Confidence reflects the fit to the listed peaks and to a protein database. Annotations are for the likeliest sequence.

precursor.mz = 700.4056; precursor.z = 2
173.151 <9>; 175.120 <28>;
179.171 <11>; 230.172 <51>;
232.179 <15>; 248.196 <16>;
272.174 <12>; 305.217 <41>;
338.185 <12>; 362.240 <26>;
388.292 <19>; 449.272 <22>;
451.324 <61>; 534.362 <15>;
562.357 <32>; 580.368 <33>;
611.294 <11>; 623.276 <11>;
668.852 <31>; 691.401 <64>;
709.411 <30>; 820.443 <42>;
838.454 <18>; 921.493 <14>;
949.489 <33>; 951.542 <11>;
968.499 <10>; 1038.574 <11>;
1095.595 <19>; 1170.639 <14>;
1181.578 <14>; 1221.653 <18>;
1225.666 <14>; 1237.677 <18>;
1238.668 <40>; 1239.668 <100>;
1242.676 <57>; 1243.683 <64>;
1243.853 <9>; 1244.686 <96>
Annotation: 451.324 is y1; 580.368 is y2; 709.411 is y3; 838.454 is y4; 951.542 is y5; 1038.574 is y6; 362.240 is b1; 449.272 is b2; 562.357 is b3; 691.401 is b4; 820.443 is b5; 949.489 is b6; 534.362 is a3; 921.493 is a6; 305.217 is whole tag
Candidates:
- (tmtpro)-GSLEEEK(tmtpro): 0.99
Mods: a TMTpro tag on the N-terminus and a TMTpro tag on K7; Calculated mass: 1398.7852 Da; Cleavages seen: 6 of 6; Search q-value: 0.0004; From protein: Nuclear mitotic apparatus protein 1 (Numa1, E9Q7G0); Residues: 710-716; Neutral mass: 1398.797 Da

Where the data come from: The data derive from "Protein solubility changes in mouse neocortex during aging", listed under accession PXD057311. The sample under study is from Mus musculus. Cleavage enzyme: trypsin. The fragmentation method was HCD, and the measurements were made on Orbitrap Exploris 480.